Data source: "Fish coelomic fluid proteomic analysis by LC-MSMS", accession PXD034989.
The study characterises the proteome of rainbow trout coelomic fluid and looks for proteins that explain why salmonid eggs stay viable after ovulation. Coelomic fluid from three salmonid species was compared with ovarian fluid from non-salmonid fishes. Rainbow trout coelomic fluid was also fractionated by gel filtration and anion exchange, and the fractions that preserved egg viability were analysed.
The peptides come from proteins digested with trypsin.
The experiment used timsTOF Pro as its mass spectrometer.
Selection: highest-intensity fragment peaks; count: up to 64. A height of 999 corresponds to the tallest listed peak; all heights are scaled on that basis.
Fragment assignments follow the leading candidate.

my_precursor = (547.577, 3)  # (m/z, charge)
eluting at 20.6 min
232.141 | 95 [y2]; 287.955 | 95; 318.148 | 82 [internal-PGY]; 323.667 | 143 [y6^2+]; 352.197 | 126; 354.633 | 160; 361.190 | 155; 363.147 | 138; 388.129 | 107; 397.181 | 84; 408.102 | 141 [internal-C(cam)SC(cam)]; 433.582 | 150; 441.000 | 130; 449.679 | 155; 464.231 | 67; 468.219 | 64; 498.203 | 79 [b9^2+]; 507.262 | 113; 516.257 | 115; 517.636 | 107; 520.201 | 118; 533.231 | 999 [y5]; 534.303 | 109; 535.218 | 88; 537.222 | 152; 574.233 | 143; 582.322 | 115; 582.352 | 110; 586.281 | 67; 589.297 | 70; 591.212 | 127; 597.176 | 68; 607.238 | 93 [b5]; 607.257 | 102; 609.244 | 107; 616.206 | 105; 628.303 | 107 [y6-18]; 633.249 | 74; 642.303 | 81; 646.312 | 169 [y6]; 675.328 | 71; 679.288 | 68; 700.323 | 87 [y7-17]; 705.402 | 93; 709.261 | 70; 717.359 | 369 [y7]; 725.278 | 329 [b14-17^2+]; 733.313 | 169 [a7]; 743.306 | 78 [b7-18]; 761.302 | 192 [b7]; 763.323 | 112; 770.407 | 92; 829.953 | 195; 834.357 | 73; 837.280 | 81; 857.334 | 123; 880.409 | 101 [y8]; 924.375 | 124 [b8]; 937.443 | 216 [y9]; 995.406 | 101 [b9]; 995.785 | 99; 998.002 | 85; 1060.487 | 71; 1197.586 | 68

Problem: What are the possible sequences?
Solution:
#1 KC(cam)SC(cam)APGYALGEDGR 0.99

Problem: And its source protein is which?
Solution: trypsin (GSONMT00050264001, A0A060XWZ8, Oncorhynchus mykiss), residues 147 to 161 (other genes whose proteins hold it: 7).

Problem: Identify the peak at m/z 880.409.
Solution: m/z: 880.409 | Ion: y8 | Description: the last 8 residues (YALGEDGR), charge 1+

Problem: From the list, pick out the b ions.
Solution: b5, b7, b8 and b9.

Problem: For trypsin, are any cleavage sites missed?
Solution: 1, C-terminal to K1.